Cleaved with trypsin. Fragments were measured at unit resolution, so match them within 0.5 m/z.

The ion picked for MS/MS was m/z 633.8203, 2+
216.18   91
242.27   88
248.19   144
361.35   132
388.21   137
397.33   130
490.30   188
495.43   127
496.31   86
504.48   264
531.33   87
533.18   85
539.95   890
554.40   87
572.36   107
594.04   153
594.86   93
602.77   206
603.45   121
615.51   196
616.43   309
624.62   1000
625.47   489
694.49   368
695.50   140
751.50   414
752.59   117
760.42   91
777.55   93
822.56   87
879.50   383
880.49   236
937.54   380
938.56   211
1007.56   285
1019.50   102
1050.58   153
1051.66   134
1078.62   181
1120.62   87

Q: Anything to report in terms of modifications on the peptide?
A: Negative.

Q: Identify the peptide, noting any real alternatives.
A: {"TSAQQNFEITK": "99%"}

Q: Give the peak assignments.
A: 242.27 = b3-H2O | 248.19 = y2 | 361.35 = y3 | 388.21 = b4 | 490.30 = y4 | 495.43 = y8-H2O 2+ | 504.48 = y8 2+ | 539.95 = y9 2+ | 624.62 = p-H2O 2+ | 751.50 = y6 | 752.59 = y6 isotope | 760.42 = b7-NH3 | 879.50 = y7 | 880.49 = y7 isotope | 1007.56 = y8 | 1019.50 = b9 | 1078.62 = y9 | 1120.62 = b10

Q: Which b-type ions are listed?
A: b4, b9 and b10.

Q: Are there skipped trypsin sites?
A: No site was missed.

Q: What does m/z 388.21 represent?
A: The annotation at m/z 388.21 is b4, which stands for the first 4 residues (TSAQ), charge 1+.